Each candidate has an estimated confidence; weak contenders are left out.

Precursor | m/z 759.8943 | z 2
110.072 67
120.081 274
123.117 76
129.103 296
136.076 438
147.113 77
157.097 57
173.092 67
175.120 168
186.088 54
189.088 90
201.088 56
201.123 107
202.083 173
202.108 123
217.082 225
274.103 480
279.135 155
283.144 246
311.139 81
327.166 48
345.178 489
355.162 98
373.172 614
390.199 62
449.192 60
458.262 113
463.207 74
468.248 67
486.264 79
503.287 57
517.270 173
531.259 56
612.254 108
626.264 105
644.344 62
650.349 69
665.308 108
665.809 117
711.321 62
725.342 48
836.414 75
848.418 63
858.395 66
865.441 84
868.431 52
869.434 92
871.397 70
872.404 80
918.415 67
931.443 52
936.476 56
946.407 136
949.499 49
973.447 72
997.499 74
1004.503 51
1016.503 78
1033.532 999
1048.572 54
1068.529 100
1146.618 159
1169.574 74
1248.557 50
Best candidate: SEGVIPASQFLNEK
Reliability: high, 99%
Other possibilities: none
Modifications: none | Chemical formula: C67H107N17O23 | Calculated mass: 1517.7726 Da | Precursor mass error: +1.0 ppm | Cleavages seen: 10 of 13 | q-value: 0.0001 | Precursor neutral mass: 1517.774 Da
Peak identities:
m/z 120.081: Imm-F
m/z 129.103: y1-18
m/z 147.113: y1
m/z 157.097: internal-GV
m/z 189.088: a2
m/z 217.082: b2
m/z 274.103: b3
m/z 345.178: a4
m/z 355.162: b4-18
m/z 373.172: b4
m/z 390.199: y3
m/z 468.248: b5-18
m/z 503.287: y4
m/z 517.270: y9^2
m/z 531.259: internal-PASQF
m/z 644.344: internal-PASQFL
m/z 650.349: y5
m/z 848.418: y7-17
m/z 865.441: y7
m/z 869.434: b9
m/z 936.476: y8
m/z 1016.503: b10
m/z 1033.532: y9
m/z 1146.618: y10

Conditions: The peptides result from digestion with trypsin. The measurements used Q Exactive HF-X as the mass spectrometer and HCD for fragmentation.